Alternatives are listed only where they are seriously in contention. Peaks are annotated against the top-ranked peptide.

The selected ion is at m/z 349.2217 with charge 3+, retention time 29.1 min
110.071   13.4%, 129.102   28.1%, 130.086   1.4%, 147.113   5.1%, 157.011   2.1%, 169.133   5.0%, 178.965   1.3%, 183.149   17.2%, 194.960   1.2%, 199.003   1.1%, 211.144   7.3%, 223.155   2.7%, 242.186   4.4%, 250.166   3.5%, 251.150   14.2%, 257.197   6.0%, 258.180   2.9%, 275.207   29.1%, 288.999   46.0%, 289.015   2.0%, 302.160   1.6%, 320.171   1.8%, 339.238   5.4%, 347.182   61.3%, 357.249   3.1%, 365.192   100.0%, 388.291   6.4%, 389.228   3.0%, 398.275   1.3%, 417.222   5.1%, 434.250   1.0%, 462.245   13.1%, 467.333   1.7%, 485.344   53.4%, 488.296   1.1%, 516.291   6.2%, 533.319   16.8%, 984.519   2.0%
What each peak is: 365.192 [b3] | 347.182 [b3-H2O] | 485.344 [y4] | 275.207 [y2] | 129.102 [y1-H2O] | 183.149 [int PI-CO] | 251.150 [b2] | 110.071 [imm H] | 462.245 [b4] | 211.144 [int PI] | 388.291 [y3] | 257.197 [y2-H2O] | 339.238 [int PIK] | 147.113 [y1] | 242.186 [int IK] | 258.180 [y2-NH3] | 223.155 [a2] | 467.333 [y4-H2O] | 130.086 [y1-NH3] | 434.250 [a4]
Best match: HLNPVPIKK [0.99]
Formula: C49H84N14O11
Theoretical neutral mass: 1044.6444 Da
Precursor mass error: -1.1 ppm
Bond coverage: 7 of 8
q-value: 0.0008
Protein match: Putative protein T-ENOL (CDIPTOSP, P0DO92)

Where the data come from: The biological source of the sample is Homo sapiens. The peptides were not produced by a protease digestion step. The measurements were made on Orbitrap Fusion Lumos.